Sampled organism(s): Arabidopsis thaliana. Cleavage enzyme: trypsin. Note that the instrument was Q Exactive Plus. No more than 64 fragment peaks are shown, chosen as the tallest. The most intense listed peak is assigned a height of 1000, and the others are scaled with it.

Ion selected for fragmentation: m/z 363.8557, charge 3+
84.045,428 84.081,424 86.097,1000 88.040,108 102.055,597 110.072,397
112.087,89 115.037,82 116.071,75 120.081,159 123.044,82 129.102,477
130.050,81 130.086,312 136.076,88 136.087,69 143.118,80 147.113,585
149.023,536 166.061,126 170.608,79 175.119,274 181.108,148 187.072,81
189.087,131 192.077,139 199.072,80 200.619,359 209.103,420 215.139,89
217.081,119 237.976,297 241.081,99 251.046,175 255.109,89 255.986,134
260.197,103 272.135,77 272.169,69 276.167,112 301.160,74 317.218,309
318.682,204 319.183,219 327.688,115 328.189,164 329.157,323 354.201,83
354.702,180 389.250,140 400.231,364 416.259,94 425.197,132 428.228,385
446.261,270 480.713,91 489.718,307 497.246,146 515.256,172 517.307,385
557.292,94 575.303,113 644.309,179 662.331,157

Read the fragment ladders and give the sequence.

The precursor, m/z 363.8557 with charge state 3+, has neutral mass 1088.545 Da.

The y ladder begins at 19.018 (water plus a proton) and is read from the C-terminus:
y1 147.113: +128.095 = K
y2 260.197: +113.084 = L/I
y3 317.218: +57.021 = G
y4 446.261: +129.043 = E
y5 575.303: +129.042 = E
y6 662.331: +87.028 = S
What remains between the final y ion and the whole peptide (MH+)? 427.22 = an unresolved gap

In the b series, reading runs from the N-terminus and begins at a proton (1.007):
b2 272.135: +271.128 = a gap, perhaps D + R
b3 329.157: +57.022 = G
b4 428.228: +99.071 = V
b5 515.256: +87.028 = S

What the steps support is <gap 271.128>GVSEEGLK; they leave the rest open. L is written for L/I.

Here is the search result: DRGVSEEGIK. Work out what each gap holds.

Gap 271.128 -> DR (271.128)
Its calculated mass is 1088.546 Da, and the precursor gives 1088.545.

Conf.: confident
Annotated peaks: 84.045 immonium E-H2O, 84.081 immonium K-NH3, 86.097 immonium L/I, 88.040 a(1), 102.055 immonium E, 112.087 immonium R-NH3, 129.102 y(1)-H2O, 130.086 y(1)-NH3, 147.113 y(1), 255.109 b(2)-NH3, 260.197 y(2), 272.135 b(2), 301.160 a(3), 317.218 y(3), 329.157 b(3), 400.231 a(4), 428.228 b(4), 446.261 y(4), 497.246 b(5)-H2O, 515.256 b(5), 557.292 y(5)-H2O, 575.303 y(5), 662.331 y(6)